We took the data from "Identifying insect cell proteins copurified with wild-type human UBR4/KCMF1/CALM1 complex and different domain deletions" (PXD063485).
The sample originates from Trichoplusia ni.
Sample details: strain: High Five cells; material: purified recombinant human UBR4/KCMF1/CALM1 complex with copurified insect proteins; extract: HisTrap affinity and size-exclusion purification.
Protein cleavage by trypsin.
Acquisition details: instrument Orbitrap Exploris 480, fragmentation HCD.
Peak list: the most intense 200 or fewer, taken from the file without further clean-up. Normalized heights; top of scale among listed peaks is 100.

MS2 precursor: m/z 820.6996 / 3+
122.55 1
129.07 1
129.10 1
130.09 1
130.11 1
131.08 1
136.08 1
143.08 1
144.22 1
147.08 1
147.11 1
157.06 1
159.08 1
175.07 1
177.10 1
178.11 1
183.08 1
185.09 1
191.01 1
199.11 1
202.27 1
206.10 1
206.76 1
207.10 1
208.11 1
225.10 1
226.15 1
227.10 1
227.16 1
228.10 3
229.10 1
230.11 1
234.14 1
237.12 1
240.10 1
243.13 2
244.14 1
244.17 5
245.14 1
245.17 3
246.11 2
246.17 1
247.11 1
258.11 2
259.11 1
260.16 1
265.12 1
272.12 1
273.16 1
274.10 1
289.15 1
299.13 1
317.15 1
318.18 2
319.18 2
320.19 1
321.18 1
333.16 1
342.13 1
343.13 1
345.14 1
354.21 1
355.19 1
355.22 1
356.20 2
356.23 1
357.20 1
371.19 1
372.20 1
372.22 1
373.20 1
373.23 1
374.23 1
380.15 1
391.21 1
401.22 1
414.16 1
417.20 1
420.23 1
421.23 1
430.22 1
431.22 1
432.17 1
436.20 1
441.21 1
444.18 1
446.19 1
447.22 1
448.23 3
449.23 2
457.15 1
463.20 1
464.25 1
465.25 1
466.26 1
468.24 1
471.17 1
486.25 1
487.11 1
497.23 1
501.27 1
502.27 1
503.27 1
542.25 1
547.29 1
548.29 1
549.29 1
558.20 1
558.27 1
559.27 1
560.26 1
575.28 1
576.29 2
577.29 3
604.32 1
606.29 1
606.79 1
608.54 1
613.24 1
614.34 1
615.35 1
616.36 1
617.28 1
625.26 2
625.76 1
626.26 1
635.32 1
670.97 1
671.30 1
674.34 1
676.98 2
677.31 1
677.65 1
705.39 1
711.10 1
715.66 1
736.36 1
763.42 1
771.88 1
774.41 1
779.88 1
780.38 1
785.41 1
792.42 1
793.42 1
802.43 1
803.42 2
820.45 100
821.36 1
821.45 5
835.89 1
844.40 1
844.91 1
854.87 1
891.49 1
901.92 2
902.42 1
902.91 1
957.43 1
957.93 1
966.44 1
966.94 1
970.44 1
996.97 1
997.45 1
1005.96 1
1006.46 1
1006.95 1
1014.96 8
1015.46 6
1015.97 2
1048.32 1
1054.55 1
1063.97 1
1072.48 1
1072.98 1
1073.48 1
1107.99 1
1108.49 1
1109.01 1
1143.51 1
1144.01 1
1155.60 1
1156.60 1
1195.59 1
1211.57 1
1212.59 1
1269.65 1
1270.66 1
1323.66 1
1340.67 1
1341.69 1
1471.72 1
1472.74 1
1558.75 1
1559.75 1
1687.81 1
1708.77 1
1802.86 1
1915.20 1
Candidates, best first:
#1 SSAADPEDESMANTYVSRLDSSK - 99%
Monoisotopic mass: 2459.0758 Da
Backbone bonds with an ion: 21 of 22
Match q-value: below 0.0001
From protein: LOW QUALITY PROTEIN: nuclear pore complex protein Nup205 (LOC113493667, A0A7E5VGK5)
Protein's organism: Trichoplusia ni
Observed mass: 2459.077 Da
Order taken from the database: none
Labelled peaks:
147.11,y(1)+ +K
234.14,y(2)+ +S
321.18,y(3)+ +S
436.20,y(4)+ +D
549.29,y(5)+ +L
705.39,y(6)+ +R
792.42,y(7)+ +S
891.49,y(8)+ +V
1054.55,y(9)+ +Y
1155.60,y(10)+ +T
1269.65,y(11)+ +N
635.32,y(11)++
1340.67,y(12)+ +A
1471.72,y(13)+ +M
736.36,y(13)++
1558.75,y(14)+ +S
779.88,y(14)++
1687.81,y(15)+ +E
844.40,y(15)++
901.92,y(16)++ +D
966.44,y(17)++ +E
1014.96,y(18)++ +P
1072.48,y(19)++ +D
1107.99,y(20)++ +A
1143.51,y(21)++ +A
175.07,b(2)+ +SS
246.11,b(3)+ +A
317.15,b(4)+ +A
432.17,b(5)+ +D
129.10,y(1)-H2O+
130.09,y(1)-NH3+
774.41,y(7)-H2O+
1323.66,y(12)-NH3+
835.89,y(15)-NH3++
957.43,y(17)-H2O++
957.93,y(17)-NH3++
1005.96,y(18)-H2O++
1006.46,y(18)-NH3++
1063.97,y(19)-NH3++
157.06,b(2)-H2O+
228.10,b(3)-H2O+
299.13,b(4)-H2O+
414.16,b(5)-H2O+
147.08,a(2)+
289.15,a(4)+
131.08,int(SA-CO)
143.08,int(AA)
159.08,int(SA)
199.11,int(PE-CO)
227.10,int(PE)
230.11,int(SAA)
237.12,int(TY-CO)
244.14,int(SR)
258.11,int(AAD)
265.12,int(TY)
342.13,int(DPE)
345.14,int(SAAD)
457.15,int(DPED)
471.17,int(PEDE)
558.20,int(PEDES)
136.08,imm. Y
130.11,y(1)-H2O+ isotope
229.10,b(3)-H2O+ isotope
245.14,int(SR) isotope
247.11,b(3)+ isotope
259.11,int(AAD) isotope
780.38,y(14)++ isotope
793.42,y(7)+ isotope
844.91,y(15)++ isotope
902.42,y(16)++ isotope
902.91,y(16)++ 2nd isotope
966.94,y(17)++ isotope
1006.95,y(18)-NH3++ isotope
1015.46,y(18)++ isotope
1015.97,y(18)++ 2nd isotope
1072.98,y(19)++ isotope
1073.48,y(19)++ 2nd isotope
1108.49,y(20)++ isotope
1144.01,y(21)++ isotope
1156.60,y(10)+ isotope
1270.66,y(11)+ isotope
1341.69,y(12)+ isotope
1559.75,y(14)+ isotope